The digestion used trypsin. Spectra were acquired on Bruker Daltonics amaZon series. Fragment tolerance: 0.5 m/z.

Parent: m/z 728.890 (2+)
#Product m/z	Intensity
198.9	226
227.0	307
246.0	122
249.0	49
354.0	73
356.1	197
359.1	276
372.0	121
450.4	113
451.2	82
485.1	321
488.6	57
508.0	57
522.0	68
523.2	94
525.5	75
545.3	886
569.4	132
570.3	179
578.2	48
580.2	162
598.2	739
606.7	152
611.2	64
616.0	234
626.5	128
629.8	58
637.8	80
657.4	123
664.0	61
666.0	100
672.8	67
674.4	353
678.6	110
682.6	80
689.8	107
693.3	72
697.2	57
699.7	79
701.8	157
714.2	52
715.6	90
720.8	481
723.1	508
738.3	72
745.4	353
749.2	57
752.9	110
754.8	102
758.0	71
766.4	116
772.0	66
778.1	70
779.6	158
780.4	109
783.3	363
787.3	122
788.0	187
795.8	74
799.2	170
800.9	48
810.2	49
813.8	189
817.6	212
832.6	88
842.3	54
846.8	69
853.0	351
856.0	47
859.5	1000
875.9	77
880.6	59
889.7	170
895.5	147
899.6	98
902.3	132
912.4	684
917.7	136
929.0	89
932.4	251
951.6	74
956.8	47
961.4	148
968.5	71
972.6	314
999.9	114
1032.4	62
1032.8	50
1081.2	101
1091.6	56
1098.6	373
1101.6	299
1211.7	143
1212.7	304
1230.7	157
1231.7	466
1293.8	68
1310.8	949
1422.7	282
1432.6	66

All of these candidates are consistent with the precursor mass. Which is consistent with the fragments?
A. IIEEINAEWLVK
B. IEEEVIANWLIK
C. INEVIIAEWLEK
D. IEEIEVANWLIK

Choice A (IIEEINAEWLVK). Matched b and y ions per candidate: 20 for A, 4 for B, 4 for C and 5 for D.

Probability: 99%
Explained peaks: 859.5 y7; 1310.8 b11; 545.3 y4; 598.2 b5; 912.4 b8; 720.8 p-NH3^2; 1098.6 b9; 783.3 b7; 674.4 y5; 745.4 y6; 485.1 b4; 972.6 y8; 227.0 b2; 1101.6 y9; 359.1 y3; 616.0 y10^2; 356.1 b3; 570.3 a5; 580.2 b5-H2O; 1230.7 y10; 895.5 b8-NH3; 1211.7 b10; 657.4 y5-NH3; 246.0 y2; 766.4 b7-NH3; 1293.8 b11-NH3